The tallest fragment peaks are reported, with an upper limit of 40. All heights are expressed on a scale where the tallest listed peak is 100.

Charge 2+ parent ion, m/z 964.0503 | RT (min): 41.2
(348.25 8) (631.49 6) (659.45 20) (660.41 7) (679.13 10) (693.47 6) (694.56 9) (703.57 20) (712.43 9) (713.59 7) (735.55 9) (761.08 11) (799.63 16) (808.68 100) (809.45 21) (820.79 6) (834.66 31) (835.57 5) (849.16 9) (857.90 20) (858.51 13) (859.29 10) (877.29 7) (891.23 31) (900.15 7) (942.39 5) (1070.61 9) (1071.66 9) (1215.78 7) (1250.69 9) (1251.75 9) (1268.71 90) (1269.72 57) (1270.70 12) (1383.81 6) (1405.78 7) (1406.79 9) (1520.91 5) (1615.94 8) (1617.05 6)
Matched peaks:
m/z 808.68: y14++
m/z 1268.71: y11+
m/z 1269.72: y11+ iso1
m/z 834.66: b15++
m/z 891.23: b16++
m/z 857.90: y15++
m/z 703.57: y12++
m/z 659.45: b6+
m/z 799.63: y14-H2O++
m/z 761.08: b14++
m/z 712.43: y6+
m/z 694.56: y12-H2O++ or y6-H2O+
m/z 849.16: y15-H2O++
m/z 1250.69: y11-H2O+
m/z 1251.75: y11-H2O+ iso1
m/z 1070.61: y9+
m/z 1615.94: y14+
m/z 1215.78: b11+
m/z 660.41: b6+ iso1
m/z 1405.78: y12+
m/z 1617.05: y14+ iso1
m/z 631.49: a6+
m/z 1383.81: b13+
m/z 1520.91: b14+
Leading candidate: VIVPIHPTPNFPAHFIK
Estimated confidence: near certain
Modifications: none
Formula: C95H143N23O20
Precursor mass error: -1.0 ppm
Share of listed intensity explained: 78%
Backbone bonds with an ion: 10 of 16
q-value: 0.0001
Protein match: Uncharacterized protein (Tb10.70.4220, Q38BS2)
Order not shown by the fragments: V1-I2, P4-I5, P7-T8, P9-F11, P12-A13

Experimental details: The biological material was derived from Trypanosoma brucei brucei TREU927. Experimental condition: strain: TREU927; material: affinity-purified mitoribosomal small subunit assembly intermediate. Protease used: trypsin. Note that the instrument was LTQ Orbitrap Elite. MS2 resolution: low (0.5 m/z tolerance).